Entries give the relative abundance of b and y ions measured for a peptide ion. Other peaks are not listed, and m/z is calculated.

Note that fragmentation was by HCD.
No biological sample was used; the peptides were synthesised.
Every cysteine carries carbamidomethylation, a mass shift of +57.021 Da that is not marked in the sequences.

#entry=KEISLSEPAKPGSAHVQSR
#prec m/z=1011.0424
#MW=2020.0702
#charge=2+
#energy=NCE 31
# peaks
175.119  5 [y1]
258.145  3 [b2]
262.151  5 [y2]
371.229  6 [b3]
390.210  6 [y3]
458.261  7 [b4]
489.278  4 [y4]
571.345  9 [b5]
617.836  5 [y12++]
626.337  5 [y5]
658.377  7 [b6]
697.374  3 [y6]
725.873  4 [y14++]
782.416  3 [y15++]
787.420  35 [b7]
825.932  11 [y16++]
841.427  4 [y8]
880.471  3 [b17++]
882.474  14 [y17++]
938.480  92 [y9]
946.995  7 [y18++]
955.509  5 [b9]
1066.575  11 [y10]
1083.604  19 [b10]
1137.612  4 [y11]
1234.665  100 [y12]
1363.708  16 [y13]
1450.740  24 [y14]
1563.824  4 [y15]
1650.856  6 [y16]

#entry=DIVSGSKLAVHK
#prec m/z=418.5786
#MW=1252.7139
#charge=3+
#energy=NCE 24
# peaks
147.113  3 [y1]
229.118  15 [b2]
284.172  2 [y2]
328.187  2 [b3]
383.240  1 [y3]
420.259  5 [y8++]
454.277  2 [y4]
463.775  33 [y9++]
513.309  100 [y10++]
567.361  2 [y5]
569.851  1 [y11++]
839.510  1 [y8]
926.542  1 [y9]

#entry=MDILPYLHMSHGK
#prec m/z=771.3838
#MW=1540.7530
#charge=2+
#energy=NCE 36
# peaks
147.113  17 [y1]
204.134  11 [y2]
247.075  100 [b2]
341.193  9 [y3]
348.666  7 [y6++]
360.159  41 [b3]
428.225  17 [y4]
535.266  8 [y9++]
559.266  18 [y5]
696.325  21 [y6]
809.409  9 [y7]
972.472  9 [y8]
1069.525  57 [y9]

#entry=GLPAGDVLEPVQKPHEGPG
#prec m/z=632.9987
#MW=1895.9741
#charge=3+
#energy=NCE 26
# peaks
173.092  58 [y2]
230.114  21 [y3]
268.166  13 [b3]
425.214  8 [y8++]
523.275  100 [y10++]
593.268  31 [y6]
610.320  26 [b7]
644.338  13 [y12++]
693.872  12 [y13++]
721.363  20 [y7]
723.404  17 [b8]
779.897  11 [y15++]
834.441  11 [b16++]
849.421  24 [y8]
852.446  51 [b9]
1045.542  42 [y10]
1048.567  14 [b11]
1174.585  9 [y11]

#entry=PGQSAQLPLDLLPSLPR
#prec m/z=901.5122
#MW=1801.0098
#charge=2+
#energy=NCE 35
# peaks
155.081  14 [b2]
175.119  17 [y1]
272.172  16 [y2]
283.140  47 [b3]
370.172  17 [b4]
385.256  5 [y3]
441.209  14 [b5]
472.288  4 [y4]
569.268  17 [b6]
569.341  35 [y5]
779.405  3 [b8]
795.509  25 [y7]
910.536  7 [y8]
1120.672  100 [y10]
1233.757  21 [y11]
1361.815  9 [y12]
1432.852  8 [y13]
1519.884  5 [y14]

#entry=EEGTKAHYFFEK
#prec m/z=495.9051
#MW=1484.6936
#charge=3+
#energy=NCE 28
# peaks
147.113  37 [y1]
259.092  11 [b2]
276.155  8 [y2]
367.181  13 [y5++]
423.224  18 [y3]
435.711  8 [y6++]
471.229  13 [y7++]
535.277  23 [y8++]
570.292  43 [y4]
585.801  10 [y9++]
614.311  100 [y10++]
670.301  14 [b11++]
678.833  17 [y11++]
733.356  34 [y5]

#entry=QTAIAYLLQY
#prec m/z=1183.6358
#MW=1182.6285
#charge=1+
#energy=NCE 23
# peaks
230.114  1 [b2]
301.151  3 [b3]
310.140  8 [y2]
414.235  9 [b4]
423.224  6 [y3]
485.272  15 [b5]
536.308  8 [y4]
648.335  50 [b6]
699.371  25 [y5]
761.419  100 [b7]
770.408  18 [y6]
874.503  90 [b8]
883.492  7 [y7]
954.529  5 [y8]
1002.562  80 [b9]
1055.577  1 [y9]

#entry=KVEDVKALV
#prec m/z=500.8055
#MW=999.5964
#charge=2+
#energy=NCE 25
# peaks
118.086  4 [y1]
228.171  15 [b2]
231.170  25 [y2]
302.207  4 [y3]
350.205  2 [b6++]
357.213  9 [b3]
385.724  13 [b7++]
430.302  9 [y4]
436.758  3 [y8++]
442.266  100 [b8++]
472.240  20 [b4]
529.371  19 [y5]
571.309  24 [b5]
644.398  8 [y6]
699.404  22 [b6]
770.441  20 [b7]
773.440  38 [y7]
872.509  32 [y8]
883.525  5 [b8]